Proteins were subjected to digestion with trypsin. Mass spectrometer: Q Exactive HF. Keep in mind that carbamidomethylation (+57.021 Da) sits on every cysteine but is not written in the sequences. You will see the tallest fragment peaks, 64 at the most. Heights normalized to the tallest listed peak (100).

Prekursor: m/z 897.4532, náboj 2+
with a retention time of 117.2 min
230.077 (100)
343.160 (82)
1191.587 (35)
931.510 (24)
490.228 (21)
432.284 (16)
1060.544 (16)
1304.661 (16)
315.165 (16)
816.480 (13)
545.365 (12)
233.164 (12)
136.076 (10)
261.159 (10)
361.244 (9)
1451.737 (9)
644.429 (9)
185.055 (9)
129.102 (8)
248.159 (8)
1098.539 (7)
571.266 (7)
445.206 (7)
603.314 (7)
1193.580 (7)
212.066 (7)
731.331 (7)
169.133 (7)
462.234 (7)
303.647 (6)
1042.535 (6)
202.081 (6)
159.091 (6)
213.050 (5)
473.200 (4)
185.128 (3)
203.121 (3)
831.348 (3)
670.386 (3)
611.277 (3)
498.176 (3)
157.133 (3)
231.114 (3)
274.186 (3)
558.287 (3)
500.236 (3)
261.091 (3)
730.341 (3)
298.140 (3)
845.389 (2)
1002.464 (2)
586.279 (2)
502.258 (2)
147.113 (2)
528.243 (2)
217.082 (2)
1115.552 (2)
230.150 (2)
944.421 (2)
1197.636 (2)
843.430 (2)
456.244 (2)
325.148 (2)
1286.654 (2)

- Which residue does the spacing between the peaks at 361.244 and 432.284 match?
  They sit 71.040 apart, and that matches alanine (A) (residue mass 71.037).

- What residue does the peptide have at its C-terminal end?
  Lysine, written K.

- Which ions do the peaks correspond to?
  147.113 is y1 | 248.159 is y2 | 361.244 is y3 | 432.284 is y4 | 545.365 is y5 | 644.429 is y6 | 816.480 is y8 | 931.510 is y9 | 1060.544 is y10 | 1191.587 is y11 | 1304.661 is y12 | 1451.737 is y13 | 230.077 is b2 | 343.160 is b3 | 490.228 is b4 | 603.314 is b5 | 129.102 is y1-18 | 230.150 is y2-18 | 1042.535 is y10-18 | 1286.654 is y12-18 | 212.066 is b2-18 | 213.050 is b2-17 | 325.148 is b3-18 | 473.200 is b4-17 | 586.279 is b5-17 | 845.389 is b7-18 | 202.081 is a2 | 315.165 is a3 | 462.234 is a4 | 157.133 is int(LA-28) | 185.128 is int(LA) | 233.164 is int(IF-28) | 261.091 is int(ME) | 261.159 is int(IF)

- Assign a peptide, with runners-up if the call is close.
  DNIFIMEN(deam)GDVLALTK (confidence 0.99)

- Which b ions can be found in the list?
  b2, b3, b4 and b5.

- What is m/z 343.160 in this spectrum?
  Identity of m/z 343.160: b3 - the first 3 residues (DNI), charge 1+.